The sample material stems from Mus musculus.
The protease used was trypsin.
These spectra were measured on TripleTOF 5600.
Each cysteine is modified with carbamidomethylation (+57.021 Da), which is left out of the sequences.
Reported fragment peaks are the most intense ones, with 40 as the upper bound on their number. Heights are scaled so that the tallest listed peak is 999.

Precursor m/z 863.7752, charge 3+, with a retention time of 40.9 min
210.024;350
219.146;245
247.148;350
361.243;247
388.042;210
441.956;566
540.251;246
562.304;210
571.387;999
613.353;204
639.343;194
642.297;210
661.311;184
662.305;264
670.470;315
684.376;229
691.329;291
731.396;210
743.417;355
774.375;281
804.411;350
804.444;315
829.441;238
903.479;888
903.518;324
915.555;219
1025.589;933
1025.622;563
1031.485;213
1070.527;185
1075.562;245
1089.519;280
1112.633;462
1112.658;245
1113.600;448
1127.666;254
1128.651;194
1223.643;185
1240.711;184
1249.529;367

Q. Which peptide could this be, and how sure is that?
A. VFSEVELVSNNMQSPEEVPITLK
Conf.: 0.99
Alternative assignments: none close

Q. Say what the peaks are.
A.
y3: 361.243
y5: 571.387
y6: 670.470
y9: 1025.589
y10: 1112.633
y11: 1240.711
y13++: 743.417
b2: 247.148
b5: 562.304
b6: 691.329
b7: 804.411
b8: 903.479
y11-NH3: 1223.643
a2: 219.146